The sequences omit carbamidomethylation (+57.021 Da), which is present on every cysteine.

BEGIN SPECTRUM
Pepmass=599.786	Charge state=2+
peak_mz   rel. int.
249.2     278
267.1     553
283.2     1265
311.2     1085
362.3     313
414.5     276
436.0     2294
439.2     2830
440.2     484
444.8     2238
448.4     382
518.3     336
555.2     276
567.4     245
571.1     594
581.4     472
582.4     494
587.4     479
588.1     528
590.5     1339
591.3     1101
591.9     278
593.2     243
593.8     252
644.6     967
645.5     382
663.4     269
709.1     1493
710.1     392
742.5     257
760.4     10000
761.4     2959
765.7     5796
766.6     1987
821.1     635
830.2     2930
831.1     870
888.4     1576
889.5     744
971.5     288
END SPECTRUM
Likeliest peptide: YFQPSQMAAR
Confidence: 0.99
Molecular formula: C53H79N15O15S; Monoisotopic mass: 1197.5601 Da; Matched intensity: 53%; Backbone bonds with an ion: 4 of 9; Measured neutral mass: 1197.557 Da
Peak assignments: 283.2: a2 | 311.2: b2 | 436.0: y8-H2O 2+ | 439.2: b3 | 440.2: b3 iso1 | 444.8: y8 2+ | 448.4: y4 | 663.4: y6 | 742.5: y7-H2O | 760.4: y7 | 761.4: y7 iso1 | 888.4: y8 | 889.5: y8 iso1

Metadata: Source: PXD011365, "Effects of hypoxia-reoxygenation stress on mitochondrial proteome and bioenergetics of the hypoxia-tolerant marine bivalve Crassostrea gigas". Sampled organism(s): Magallana gigas. Experimental condition: material: gill mitochondria; extract: phosphoprotein-enriched mitochondrial proteins. Proteins were digested with trypsin. The fragment scans are low resolution (about ±0.5 m/z).